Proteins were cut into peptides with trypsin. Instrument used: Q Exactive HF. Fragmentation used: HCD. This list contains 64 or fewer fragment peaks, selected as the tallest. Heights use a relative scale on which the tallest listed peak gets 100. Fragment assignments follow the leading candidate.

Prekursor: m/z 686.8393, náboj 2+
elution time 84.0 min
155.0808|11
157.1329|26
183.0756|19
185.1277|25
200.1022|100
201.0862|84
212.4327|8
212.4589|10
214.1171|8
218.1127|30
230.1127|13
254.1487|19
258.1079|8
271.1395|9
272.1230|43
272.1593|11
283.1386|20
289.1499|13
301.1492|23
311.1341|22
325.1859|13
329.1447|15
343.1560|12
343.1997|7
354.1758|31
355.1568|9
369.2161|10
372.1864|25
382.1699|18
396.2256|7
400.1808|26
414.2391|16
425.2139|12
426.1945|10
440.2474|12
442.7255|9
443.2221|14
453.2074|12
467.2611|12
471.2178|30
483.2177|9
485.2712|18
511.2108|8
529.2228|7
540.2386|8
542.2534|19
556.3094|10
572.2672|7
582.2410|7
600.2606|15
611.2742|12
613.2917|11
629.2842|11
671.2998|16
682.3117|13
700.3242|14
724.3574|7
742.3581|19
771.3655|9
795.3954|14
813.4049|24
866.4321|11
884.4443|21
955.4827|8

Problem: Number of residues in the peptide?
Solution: 16 residues long.

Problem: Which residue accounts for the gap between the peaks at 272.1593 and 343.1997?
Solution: gap=71.0404; residue=alanine (A); residue mass=71.0371

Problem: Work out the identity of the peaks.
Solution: 157.13 a2, 185.13 b2, 200.10 y2-H2O, 201.09 y2-NH3, 214.12 int. AAA, 218.11 y2, 230.11 int. SAA, 254.15 b3-H2O, 258.11 int. AEG, 271.14 y3-H2O, 272.12 y3-NH3, 272.16 b3, 289.15 y3, 301.15 int. SAAA, 311.13 int. EAQ-H2O, 325.19 b4-H2O, 329.14 int. EAQ, 343.20 b4, 396.23 b5-H2O, 400.18 y4-H2O, 467.26 b6-H2O, 471.22 y5-H2O, 485.27 b6, 542.25 y6-H2O, 556.31 b7, 613.29 y7-H2O, 671.30 y8-NH3, 724.36 b9-H2O, 795.40 b10-H2O, 813.40 b10, 866.43 b11-H2O, 884.44 b11, 955.48 b12

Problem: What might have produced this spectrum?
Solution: ALSAAAAEGAAAEAQA (prob. 99%)

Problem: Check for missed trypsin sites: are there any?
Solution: Missed sites: 0.